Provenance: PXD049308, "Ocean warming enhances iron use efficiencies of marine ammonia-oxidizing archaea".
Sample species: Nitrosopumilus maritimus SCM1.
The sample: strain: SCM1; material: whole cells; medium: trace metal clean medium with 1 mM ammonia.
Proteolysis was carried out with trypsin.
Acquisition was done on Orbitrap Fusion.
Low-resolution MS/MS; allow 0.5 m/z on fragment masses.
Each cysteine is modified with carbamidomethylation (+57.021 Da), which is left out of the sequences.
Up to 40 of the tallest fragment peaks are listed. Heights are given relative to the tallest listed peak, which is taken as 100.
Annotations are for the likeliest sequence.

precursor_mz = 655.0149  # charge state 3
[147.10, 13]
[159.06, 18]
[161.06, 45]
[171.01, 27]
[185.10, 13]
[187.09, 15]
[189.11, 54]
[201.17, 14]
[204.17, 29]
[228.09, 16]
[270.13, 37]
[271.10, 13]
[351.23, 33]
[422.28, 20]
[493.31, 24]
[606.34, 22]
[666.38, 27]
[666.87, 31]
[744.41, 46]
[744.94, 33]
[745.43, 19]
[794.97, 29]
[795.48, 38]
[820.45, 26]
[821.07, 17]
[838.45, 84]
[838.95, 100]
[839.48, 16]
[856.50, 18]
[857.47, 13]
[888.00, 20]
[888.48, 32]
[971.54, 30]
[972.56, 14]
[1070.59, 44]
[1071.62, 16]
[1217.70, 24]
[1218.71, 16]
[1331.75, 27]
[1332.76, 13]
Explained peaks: 147.10 [y1] | 204.17 [y2] | 351.23 [y3] | 422.28 [y4] | 493.31 [y5] | 606.34 [y6] | 856.50 [y8] | 971.54 [y9] | 1070.59 [y10] | 1217.70 [y11] | 1331.75 [y12] | 666.38 [y12²⁺] | 744.41 [y14²⁺] | 794.97 [y15²⁺] | 838.45 [y16²⁺] | 888.48 [y17²⁺] | 189.11 [b2] | 187.09 [y2-NH3] | 171.01 [b2-H2O] | 270.13 [b3-H2O] | 161.06 [a2] | 972.56 [y9 M+1] | 1071.62 [y10 M+1] | 1218.71 [y11 M+1] | 1332.76 [y12 M+1]
Putative IDs:
  TSVSTGVNFVDHLIAAFGK | secure, 99%
Modifications: none; Formula: C89H139N23O27; Theoretical neutral mass: 1962.0211 Da; Mass error: +0.9 ppm; Share of listed intensity explained: 66%; Cleavages seen: 15 of 18; Organism: Nitrosopumilus maritimus; Observed mass: 1962.023 Da